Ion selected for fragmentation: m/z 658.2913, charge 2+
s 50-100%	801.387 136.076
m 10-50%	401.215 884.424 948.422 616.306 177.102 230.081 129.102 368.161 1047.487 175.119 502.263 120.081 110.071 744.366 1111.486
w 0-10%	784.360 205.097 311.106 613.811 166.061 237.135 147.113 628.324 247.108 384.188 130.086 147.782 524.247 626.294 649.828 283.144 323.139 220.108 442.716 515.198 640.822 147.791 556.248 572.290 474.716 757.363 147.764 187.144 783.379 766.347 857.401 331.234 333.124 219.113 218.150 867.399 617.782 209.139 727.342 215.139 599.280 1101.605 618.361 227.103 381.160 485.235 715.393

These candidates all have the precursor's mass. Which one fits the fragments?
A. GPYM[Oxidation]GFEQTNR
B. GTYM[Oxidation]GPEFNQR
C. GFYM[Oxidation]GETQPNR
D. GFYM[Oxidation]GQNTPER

D: GFYM[Oxidation]GQNTPER.

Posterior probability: 0.99
Peak labels: 175.119 -> y1 | 401.215 -> y3 | 502.263 -> y4 | 616.306 -> y5 | 744.366 -> y6 | 801.387 -> y7 | 948.422 -> y8 | 474.716 -> y8++ | 1111.486 -> y9 | 556.248 -> y9++ | 205.097 -> b2 | 368.161 -> b3 | 515.198 -> b4 | 384.188 -> y3-NH3 | 485.235 -> y4-NH3 | 599.280 -> y5-NH3 | 727.342 -> y6-NH3 | 783.379 -> y7-H2O | 784.360 -> y7-NH3 | 884.424 -> y8-CH4SO | 442.716 -> y8-CH4SO++ | 1047.487 -> y9-CH4SO | 524.247 -> y9-CH4SO++ | 177.102 -> a2 | 626.294 -> prec-CH4SO++ | 227.103 -> int. PE | 311.106 -> int. YM[Oxidation] | 333.124 -> int. M[Oxidation]GQ | 120.081 -> imm. F | 136.076 -> imm. Y